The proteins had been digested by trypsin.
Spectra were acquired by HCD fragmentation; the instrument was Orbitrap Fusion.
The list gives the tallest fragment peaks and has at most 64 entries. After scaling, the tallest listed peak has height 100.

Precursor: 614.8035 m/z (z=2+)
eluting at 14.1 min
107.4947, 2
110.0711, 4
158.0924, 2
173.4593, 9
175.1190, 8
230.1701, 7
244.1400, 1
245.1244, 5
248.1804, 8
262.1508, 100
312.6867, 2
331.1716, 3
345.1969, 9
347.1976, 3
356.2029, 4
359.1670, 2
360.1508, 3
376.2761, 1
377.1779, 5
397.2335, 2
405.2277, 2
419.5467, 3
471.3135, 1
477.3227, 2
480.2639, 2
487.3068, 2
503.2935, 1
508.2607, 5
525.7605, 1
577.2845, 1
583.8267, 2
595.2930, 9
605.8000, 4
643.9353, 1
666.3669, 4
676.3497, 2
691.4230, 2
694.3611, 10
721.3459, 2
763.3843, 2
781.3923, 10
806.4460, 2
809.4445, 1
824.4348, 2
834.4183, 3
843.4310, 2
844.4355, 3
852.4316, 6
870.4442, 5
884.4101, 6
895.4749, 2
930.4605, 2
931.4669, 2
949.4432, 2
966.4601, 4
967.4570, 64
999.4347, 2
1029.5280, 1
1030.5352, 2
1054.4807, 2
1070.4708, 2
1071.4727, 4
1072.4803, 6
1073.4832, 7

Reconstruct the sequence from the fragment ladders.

The neutral mass calculated from the precursor m/z 614.8035 and charge 2+ is 1227.592 Da.

The y ladder begins at 19.018 (water plus a proton) and is read from the C-terminus:
y1 175.1190: +156.1012 = R
y2 262.1508: +87.0318 = S
y3 377.1779: +115.0271 = perhaps D
y(n) 721.3459: +344.1680 = a gap of unknown composition
y(n) 884.4101: +163.0642 = Y
Taking the last y ion from MH+ leaves 344.19 = D with the terminal +229.16

Reading the b ions from the N-terminus, with a proton (1.007) as the start:
b1 345.1969: +344.1896 = D with the terminal +229.16
b2 508.2607: +163.0638 = Y
b3 595.2930: +87.0323 = S
b4 694.3611: +99.0681 = V
b5 781.3923: +87.0312 = S
b6 852.4316: +71.0393 = A
b7 967.4570: +115.0254 = perhaps D
b8 1054.4807: +87.0237 = S
(MH+ - H2O) less the final b ion: 156.11 = R

Reading, N- to C-terminus: (+229.16)-DYSVSA[115.0254 Da]SR (unresolved stretches are given as masses).

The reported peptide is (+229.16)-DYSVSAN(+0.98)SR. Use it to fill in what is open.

- N(+0.98): calculated 115.027, observed 115.0254
Calculated mass 1227.593 Da; observed 1227.592 Da.

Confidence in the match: 99%
What each peak is: 158.0924 = y1-NH3; 175.1190 = y1; 230.1701 = cleaved tag; 244.1400 = y2-H2O; 245.1244 = y2-NH3; 262.1508 = y2; 345.1969 = b1; 359.1670 = y3-H2O; 360.1508 = y3-NH3; 377.1779 = y3; 480.2639 = a2; 508.2607 = b2; 577.2845 = b3-H2O; 595.2930 = b3; 605.8000 = precursor-H2O++; 666.3669 = a4; 676.3497 = b4-H2O; 694.3611 = b4; 721.3459 = y7; 763.3843 = b5-H2O; 781.3923 = b5; 824.4348 = a6; 834.4183 = b6-H2O; 852.4316 = b6; 884.4101 = y8; 949.4432 = b7-H2O; 967.4570 = b7; 1054.4807 = b8